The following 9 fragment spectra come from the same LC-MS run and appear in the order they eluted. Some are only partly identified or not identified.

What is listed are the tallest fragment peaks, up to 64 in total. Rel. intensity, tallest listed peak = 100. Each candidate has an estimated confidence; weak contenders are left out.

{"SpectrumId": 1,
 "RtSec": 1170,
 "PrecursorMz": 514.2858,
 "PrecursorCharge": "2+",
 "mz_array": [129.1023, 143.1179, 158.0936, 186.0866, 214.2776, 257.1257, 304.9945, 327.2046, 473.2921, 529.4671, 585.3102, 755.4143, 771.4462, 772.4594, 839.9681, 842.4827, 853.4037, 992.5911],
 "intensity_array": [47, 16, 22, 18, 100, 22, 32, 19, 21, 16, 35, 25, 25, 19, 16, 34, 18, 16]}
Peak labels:
y8: 771.4462
y9: 842.4827
b2: 186.0866
b3: 257.1257
a2: 158.0936
Peptide: NAAGQIVAAGR
Match confidence: 90%
Mods: none; Monoisotopic mass: 1026.5570 Da; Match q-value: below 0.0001; Protein's organism: Mycobacterium tuberculosis

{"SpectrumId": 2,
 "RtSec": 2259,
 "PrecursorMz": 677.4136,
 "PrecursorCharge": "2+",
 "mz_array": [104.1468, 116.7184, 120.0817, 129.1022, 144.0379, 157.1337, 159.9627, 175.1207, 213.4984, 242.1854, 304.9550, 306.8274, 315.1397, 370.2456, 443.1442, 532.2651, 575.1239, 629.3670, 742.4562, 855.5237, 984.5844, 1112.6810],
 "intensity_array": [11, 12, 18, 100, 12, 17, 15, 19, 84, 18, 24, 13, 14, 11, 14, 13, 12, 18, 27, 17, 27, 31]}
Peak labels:
y1: 175.1207
y7: 629.3670
y8: 742.4562
y10: 984.5844
b2: 242.1854
b3: 370.2456
Peptide: IKQEILAGIGGVR
Match confidence: 90%
Mods: none; Monoisotopic mass: 1352.8140 Da; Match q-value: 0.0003; Protein's organism: Mycobacterium tuberculosis

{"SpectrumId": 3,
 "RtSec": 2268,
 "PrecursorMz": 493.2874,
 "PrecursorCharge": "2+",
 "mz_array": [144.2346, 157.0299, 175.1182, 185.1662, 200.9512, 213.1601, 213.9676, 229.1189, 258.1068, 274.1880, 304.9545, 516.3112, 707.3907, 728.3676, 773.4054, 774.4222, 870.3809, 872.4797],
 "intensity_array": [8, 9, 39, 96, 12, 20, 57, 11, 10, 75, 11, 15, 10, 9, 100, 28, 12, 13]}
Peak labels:
y1: 175.1182
y4: 516.3112
y7: 773.4054
y8: 872.4797
b2: 213.1601
a2: 185.1662
int. ID: 229.1189
int. GAE: 258.1068
Peptide: LVGAELIDR
Match confidence: 99%
Mods: none; Monoisotopic mass: 984.5604 Da; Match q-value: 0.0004

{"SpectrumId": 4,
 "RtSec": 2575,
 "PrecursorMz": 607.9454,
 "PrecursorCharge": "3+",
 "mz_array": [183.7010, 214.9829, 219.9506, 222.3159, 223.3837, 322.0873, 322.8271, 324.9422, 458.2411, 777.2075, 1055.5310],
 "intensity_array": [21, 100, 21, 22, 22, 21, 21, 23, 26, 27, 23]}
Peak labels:
y4: 458.2411
y9: 1055.5310
Peptide: VSDTFGC(cam)PTYVHPADR
Match confidence: 60%

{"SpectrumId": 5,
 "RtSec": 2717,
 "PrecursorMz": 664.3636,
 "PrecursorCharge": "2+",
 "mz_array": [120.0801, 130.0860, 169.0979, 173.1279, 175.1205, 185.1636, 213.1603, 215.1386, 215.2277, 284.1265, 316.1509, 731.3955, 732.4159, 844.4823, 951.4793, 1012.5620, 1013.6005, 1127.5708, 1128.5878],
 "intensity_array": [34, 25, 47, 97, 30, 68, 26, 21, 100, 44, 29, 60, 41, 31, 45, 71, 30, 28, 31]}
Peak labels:
y1: 175.1205
y7: 731.3955
y8: 844.4823
y10: 1012.5620
b3: 316.1509
a2: 173.1279
Peptide: TVDPAISVAALDR
Match confidence: 90%
Mods: none; Monoisotopic mass: 1326.7143 Da; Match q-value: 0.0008; Protein's organism: Mycobacterium tuberculosis

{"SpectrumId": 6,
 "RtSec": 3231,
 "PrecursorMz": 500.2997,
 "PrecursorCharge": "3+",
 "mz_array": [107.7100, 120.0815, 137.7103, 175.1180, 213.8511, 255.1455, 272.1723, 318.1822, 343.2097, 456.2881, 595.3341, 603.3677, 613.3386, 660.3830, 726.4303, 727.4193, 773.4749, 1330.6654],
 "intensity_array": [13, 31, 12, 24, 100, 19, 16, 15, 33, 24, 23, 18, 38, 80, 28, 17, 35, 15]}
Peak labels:
y1: 175.1180
y2: 272.1723
y3: 343.2097
y4: 456.2881
y5: 603.3677
y6: 660.3830
y7: 773.4749
b6: 613.3386
b7: 726.4303
y2-NH3: 255.1455
b6-H2O: 595.3341
int. IGF: 318.1822
immonium F: 120.0815
Peptide: LRGGQTLIGFLAPR
Match confidence: 99%
Mods: none; Monoisotopic mass: 1497.8780 Da; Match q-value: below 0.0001; Protein's organism: Mycobacterium tuberculosis

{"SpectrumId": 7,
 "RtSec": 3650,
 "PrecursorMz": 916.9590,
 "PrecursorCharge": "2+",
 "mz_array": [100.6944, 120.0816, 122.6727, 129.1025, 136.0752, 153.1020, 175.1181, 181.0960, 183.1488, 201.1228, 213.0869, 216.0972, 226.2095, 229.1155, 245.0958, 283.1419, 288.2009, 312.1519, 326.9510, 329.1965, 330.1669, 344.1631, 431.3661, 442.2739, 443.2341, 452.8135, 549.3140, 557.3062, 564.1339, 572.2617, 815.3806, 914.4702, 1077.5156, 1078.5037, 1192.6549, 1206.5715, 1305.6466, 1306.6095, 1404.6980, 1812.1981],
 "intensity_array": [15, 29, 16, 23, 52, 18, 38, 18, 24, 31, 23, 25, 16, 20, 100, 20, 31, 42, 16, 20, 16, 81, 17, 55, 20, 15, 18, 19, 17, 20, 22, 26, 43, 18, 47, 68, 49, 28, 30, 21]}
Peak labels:
y1: 175.1181
y3: 329.1965
y4: 442.2739
y5: 557.3062
y7: 815.3806
y8: 914.4702
y9: 1077.5156
y10: 1206.5715
y11: 1305.6466
y12: 1404.6980
int. PM(ox)V: 344.1631
int. PM(ox)VV: 443.2341
immonium Y: 136.0752
Peptide: IAPM(ox)VVEYVEEDIGPR
Match confidence: 99%
Mods: oxidation on M4; Monoisotopic mass: 1831.9026 Da; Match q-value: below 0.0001; Protein's organism: Mycobacterium tuberculosis

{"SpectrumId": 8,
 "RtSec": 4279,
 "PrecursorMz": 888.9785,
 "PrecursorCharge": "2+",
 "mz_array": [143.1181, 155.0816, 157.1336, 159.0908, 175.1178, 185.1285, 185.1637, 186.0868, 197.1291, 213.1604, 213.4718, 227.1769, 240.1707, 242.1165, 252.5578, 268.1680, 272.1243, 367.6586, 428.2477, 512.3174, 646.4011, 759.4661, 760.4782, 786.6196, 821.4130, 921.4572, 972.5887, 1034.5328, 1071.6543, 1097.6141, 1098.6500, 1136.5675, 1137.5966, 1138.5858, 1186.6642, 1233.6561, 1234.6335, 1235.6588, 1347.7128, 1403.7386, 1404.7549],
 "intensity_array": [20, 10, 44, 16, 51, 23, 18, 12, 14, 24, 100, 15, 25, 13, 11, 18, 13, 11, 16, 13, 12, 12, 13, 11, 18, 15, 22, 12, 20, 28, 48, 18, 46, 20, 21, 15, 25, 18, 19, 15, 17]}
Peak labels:
y1: 175.1178
y6: 646.4011
y7: 759.4661
y9: 972.5887
y10: 1071.6543
y11: 1186.6642
b2: 185.1285
a2: 157.1336
Peptide: AIENYDVNVIGITLSR
Match confidence: 90%
Mods: none; Monoisotopic mass: 1775.9418 Da; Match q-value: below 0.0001; Protein's organism: Mycobacterium tuberculosis

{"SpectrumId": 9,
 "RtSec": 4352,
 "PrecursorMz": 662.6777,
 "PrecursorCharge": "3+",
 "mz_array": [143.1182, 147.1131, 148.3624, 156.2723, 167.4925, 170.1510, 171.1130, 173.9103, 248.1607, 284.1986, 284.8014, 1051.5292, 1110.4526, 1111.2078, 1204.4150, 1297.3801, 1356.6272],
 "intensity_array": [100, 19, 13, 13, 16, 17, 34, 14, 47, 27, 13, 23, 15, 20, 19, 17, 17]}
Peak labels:
y1: 147.1131
y2: 248.1607
y9: 1051.5292
b2: 171.1130
b3: 284.1986
a2: 143.1182
Peptide: GLLAGESGIHALEDEFVTK
Match confidence: 90%
Mods: none; Monoisotopic mass: 1985.0106 Da; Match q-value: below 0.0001; Protein's organism: Mycobacterium tuberculosis

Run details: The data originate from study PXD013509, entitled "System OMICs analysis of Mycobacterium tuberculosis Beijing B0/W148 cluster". organism=Mycobacterium tuberculosis. Sample conditions: material: cells; medium: Middlebrook 7H9 with OADC; extract: whole-cell lysate, in-gel trypsin digest. The digestion used trypsin. Data acquired on Q Exactive.